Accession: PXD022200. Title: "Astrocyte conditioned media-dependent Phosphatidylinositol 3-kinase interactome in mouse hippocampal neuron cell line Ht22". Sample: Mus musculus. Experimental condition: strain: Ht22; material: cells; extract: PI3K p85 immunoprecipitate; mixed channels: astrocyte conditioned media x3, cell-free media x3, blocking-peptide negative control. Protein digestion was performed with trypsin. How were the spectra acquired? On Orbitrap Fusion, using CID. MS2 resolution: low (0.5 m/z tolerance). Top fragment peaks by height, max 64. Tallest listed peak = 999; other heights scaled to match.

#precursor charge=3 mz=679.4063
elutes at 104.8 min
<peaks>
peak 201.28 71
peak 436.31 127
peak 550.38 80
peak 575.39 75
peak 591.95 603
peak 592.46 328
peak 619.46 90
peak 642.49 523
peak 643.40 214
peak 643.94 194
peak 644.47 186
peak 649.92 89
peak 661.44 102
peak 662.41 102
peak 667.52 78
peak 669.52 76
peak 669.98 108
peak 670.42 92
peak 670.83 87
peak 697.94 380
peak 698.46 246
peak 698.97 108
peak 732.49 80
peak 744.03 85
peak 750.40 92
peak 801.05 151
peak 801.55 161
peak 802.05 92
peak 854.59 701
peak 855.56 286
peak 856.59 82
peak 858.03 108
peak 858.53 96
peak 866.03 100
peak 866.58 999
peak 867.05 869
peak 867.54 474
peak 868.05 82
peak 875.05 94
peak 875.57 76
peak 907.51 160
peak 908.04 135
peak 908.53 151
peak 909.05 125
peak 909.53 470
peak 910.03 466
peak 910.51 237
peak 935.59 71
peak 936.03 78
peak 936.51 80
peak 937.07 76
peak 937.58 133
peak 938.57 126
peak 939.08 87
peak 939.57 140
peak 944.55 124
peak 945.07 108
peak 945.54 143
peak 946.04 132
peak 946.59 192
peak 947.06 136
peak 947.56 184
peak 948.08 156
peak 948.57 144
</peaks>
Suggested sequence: (itraq8)-MNSIK(itraq8)PDLIQLR (firm)
Modifications: an iTRAQ 8-plex tag on the N-terminus and an iTRAQ 8-plex tag on K5 | Formula: C76[13C]14H158N24[15N]2O24S | Theoretical neutral mass: 2035.2073 Da | Precursor mass error: -5.0 ppm | Share of listed intensity explained: 29% | Bond coverage: 6 of 11 | Observed mass: 2035.197 Da | Order not shown by the fragments: S3-I4, P6-D7, L8-Q10, L11-R12
Assignments:
436.31: b1
550.38: b2
591.95: b5(2+)
642.49: y5
643.40: y5 M+1
643.94: y8(2+)
697.94: b7(2+)
732.49: b4-18
744.03: y10(2+)
750.40: b4
801.05: y11(2+)
854.59: y7
855.56: y7 M+1
875.05: b10(2+)